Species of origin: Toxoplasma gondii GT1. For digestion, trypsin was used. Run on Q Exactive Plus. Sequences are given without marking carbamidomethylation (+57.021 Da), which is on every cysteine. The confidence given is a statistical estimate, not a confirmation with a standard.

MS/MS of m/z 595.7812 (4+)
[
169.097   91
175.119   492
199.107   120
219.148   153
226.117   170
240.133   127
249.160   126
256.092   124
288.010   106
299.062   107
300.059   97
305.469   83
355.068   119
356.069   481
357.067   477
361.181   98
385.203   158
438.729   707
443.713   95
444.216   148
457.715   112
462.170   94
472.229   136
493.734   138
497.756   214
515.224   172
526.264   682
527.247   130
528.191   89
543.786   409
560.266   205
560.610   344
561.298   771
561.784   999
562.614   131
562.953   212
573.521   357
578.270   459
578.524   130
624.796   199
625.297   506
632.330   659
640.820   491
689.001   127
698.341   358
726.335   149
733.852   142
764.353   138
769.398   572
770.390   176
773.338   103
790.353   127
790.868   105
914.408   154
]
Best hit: APEEKTEEADSAAGPQHASLADR
Estimated confidence: 0.99
PTMs: none; Matched intensity: 44%; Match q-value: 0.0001; From protein: Putative PP2C (TGGT1_281580, S7UVM5); Protein positions: 118-140; Precursor neutral mass: 2379.096 Da; Residues whose order the peaks leave open: A1-P2, E3-E8, S11-A12, P15-Q16, S19-L20, A21-D22
Fragment assignments: 175.119: y1 +R; 361.181: y3 +AD; 561.298: y5 +SL; 632.330: y6 +A; 769.398: y7 +H; 385.203: y7^2; 497.756: y9^2 +PQ; 526.264: y10^2 +G; 561.784: y11^2 +A; 640.820: y13^2 +SA; 698.341: y14^2 +D; 733.852: y15^2 +A; 169.097: b2 +AP; 914.408: b8; 457.715: b8^2; 226.117: int PQ